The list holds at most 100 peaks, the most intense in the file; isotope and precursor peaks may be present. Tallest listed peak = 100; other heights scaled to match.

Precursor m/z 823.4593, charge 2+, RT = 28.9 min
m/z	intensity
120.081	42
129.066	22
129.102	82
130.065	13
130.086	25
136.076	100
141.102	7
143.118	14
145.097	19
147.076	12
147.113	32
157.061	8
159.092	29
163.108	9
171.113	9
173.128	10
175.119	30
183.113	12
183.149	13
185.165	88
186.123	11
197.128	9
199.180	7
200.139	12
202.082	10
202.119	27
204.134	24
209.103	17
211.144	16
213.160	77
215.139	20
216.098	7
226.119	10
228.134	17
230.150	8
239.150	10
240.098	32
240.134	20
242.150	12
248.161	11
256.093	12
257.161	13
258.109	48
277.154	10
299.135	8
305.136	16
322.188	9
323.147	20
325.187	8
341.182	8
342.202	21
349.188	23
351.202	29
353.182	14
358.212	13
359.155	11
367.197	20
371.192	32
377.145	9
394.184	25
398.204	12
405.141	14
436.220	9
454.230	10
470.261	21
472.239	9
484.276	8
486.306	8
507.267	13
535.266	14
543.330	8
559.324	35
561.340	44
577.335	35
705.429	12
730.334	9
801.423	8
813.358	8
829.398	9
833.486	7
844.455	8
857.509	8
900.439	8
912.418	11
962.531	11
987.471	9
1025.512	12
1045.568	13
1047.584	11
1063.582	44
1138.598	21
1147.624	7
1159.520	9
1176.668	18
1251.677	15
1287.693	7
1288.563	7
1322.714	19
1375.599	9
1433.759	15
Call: VLEQLTEQKP(ox)IFGK
Est. probability: 60%
Peak identities: imm. F = 120.081; y1-H2O = 129.102; y1-NH3 = 130.086; y1 = 147.113; a2 = 185.165; y2-H2O = 186.123; y2 = 204.134; b2 = 213.160; b3 = 342.202; y3 = 351.202; internal-LEQ-H2O = 353.182; internal-TEQ = 359.155; internal-LEQ = 371.192; b4 = 470.261; internal-EQLT = 472.239; internal-LEQL = 484.276; y5 = 577.335; y6 = 705.429; y7 = 833.486; y8 = 962.531; y9-H2O = 1045.568; y9 = 1063.582; y10 = 1176.668; y11-NH3 = 1287.693; y12 = 1433.759

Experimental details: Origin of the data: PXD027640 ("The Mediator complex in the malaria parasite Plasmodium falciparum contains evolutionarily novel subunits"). Taxon: Plasmodium falciparum 3D7. The study asks whether Plasmodium falciparum has a Mediator complex. It identifies interaction partners of the conserved Mediator subunit PfMed31 by co-immunoprecipitation of HA-tagged PfMed31 from parasites, followed by mass spectrometry. Only one pull-down run is deposited. Co-immunoprecipitation of HA-tagged PfMed31 from P. falciparum 3D7 parasites; bound proteins analysed by LC-MS/MS on a Q Exactive. Sample details: strain: 3D7; genotype: PfMed31 HA-tagged; treatment: bait: PfMed31-HA. Proteolytic enzyme: trypsin. Run on Q Exactive.